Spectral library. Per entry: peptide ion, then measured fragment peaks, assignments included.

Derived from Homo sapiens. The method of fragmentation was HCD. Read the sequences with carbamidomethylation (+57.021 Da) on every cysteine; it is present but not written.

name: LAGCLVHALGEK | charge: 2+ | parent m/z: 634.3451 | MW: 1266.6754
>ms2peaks
157.133=1.00 (a2)
185.128=0.97 (b2)
654.357=0.95 (y6)
199.180=0.95
147.113=0.87 (y1)
312.178=0.77
175.119=0.71
753.424=0.69 (y7)
129.102=0.69 (y1-H2O)
517.299=0.63 (y5)
173.129=0.47
333.177=0.45 (y3)
227.175=0.45
120.081=0.44
1083.561=0.44 (y10)
638.307=0.42
136.076=0.40
446.261=0.39 (y4)
866.512=0.39 (y8)
261.160=0.35
130.086=0.35 (y1-NH3)
289.097=0.35 (int AGC)
213.160=0.33 (int LV)
218.059=0.32 (int GC)
751.393=0.30 (b7)
374.187=0.29 (a4)
211.144=0.28
185.165=0.27 (int LV-CO)
1154.596=0.27 (y11)
542.786=0.26 (y10++ iso1)
402.180=0.26 (b4)
404.201=0.26
331.143=0.26 (int GCL)
542.286=0.25 (y10++)
242.150=0.25 (b3)
723.402=0.25 (a7)
243.134=0.24
159.092=0.23
308.172=0.22 (int VHA)
157.097=0.22
201.124=0.21
209.104=0.21 (int HA)
133.043=0.21 (imm C(cam))
234.145=0.21
183.149=0.21
577.804=0.21 (y11++)
822.434=0.21 (b8)
709.346=0.20
311.171=0.20
169.134=0.20
294.181=0.19
233.165=0.19
421.257=0.17 (int LVHA)
767.879=0.17
837.885=0.17
1171.633=0.16
273.290=0.16
501.249=0.16
254.150=0.16
1117.317=0.13
259.177=0.13
487.105=0.13
375.202=0.13
884.212=0.13
Match probability: 0.99